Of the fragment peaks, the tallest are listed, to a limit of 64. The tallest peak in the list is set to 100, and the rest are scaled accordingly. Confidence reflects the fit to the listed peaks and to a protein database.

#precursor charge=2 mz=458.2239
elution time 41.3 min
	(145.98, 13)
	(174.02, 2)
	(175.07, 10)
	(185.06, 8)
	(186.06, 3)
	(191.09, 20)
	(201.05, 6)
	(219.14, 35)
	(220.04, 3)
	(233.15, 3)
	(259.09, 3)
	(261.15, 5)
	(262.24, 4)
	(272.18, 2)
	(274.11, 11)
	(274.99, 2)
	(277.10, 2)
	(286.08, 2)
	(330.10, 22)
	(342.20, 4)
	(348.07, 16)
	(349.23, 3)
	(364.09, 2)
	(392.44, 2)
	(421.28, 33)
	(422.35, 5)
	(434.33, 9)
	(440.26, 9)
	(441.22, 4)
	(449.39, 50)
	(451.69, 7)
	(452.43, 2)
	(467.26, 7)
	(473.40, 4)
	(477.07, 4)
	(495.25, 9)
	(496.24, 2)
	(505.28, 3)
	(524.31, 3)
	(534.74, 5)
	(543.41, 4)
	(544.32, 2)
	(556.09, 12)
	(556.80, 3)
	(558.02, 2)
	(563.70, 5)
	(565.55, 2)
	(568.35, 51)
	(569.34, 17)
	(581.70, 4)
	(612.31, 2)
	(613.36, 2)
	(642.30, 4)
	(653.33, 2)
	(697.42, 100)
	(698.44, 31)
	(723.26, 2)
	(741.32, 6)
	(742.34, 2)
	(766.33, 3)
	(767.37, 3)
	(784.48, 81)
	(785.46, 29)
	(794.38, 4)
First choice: MSEFFVR
Match confidence: confident
Competing matches: none close
Molecular formula: C42H62N10O11S | Calculated monoisotopic mass: 914.4320 Da | Error: +1.3 ppm | Matched intensity: 78% | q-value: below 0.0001 | Protein match: Proline--tRNA ligase (proS, U1F940) | Measured neutral mass: 914.433 Da
Peak identities: 175.07 [y1]; 274.11 [y2]; 421.28 [y3]; 568.35 [y4]; 697.42 [y5]; 784.48 [y6]; 219.14 [b2]; 348.07 [b3]; 495.25 [b4]; 642.30 [b5]; 741.32 [b6]; 766.33 [y6-H2O]; 201.05 [b2-H2O]; 330.10 [b3-H2O]; 723.26 [b6-H2O]; 191.09 [a2]; 467.26 [a4]; 449.39 [parent-H2O^2+]; 422.35 [y3 iso1]; 496.24 [b4 iso1]; 569.34 [y4 iso1]; 698.44 [y5 iso1]; 742.34 [b6 iso1]; 785.46 [y6 iso1]

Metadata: The biological material was derived from Cutibacterium granulosum DSM 20700. Protein digestion was performed with trypsin. The instrument was Orbitrap Fusion Lumos, and the fragmentation method was CID. Fragment m/z values are accurate only to about 0.5.